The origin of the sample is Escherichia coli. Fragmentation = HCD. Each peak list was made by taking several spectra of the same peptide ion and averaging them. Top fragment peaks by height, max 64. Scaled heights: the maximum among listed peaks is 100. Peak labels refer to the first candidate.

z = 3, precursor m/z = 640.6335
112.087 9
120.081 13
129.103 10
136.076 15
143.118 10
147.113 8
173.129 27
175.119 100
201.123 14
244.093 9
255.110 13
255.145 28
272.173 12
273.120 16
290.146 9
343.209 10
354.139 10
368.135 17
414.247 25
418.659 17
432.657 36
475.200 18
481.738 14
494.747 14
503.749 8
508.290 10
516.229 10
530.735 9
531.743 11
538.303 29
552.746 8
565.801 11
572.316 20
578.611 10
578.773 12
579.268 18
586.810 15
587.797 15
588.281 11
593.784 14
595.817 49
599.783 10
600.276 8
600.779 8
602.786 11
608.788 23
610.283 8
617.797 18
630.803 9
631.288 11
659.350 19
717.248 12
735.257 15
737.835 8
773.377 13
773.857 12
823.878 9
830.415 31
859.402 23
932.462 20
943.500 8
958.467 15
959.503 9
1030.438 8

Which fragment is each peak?
112.087  immonium R-NH3
175.119  y1
255.145  y2-NH3
272.173  y2
343.209  y3
414.247  y4
572.316  y6
659.350  y7
830.415  y9
943.500  y10

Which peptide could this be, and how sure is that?
1. ADGINPEELLGNSSAAAPR and a potassium ion in place of a proton (+37.956 Da), position not fixed by the fragments (confidence 99%)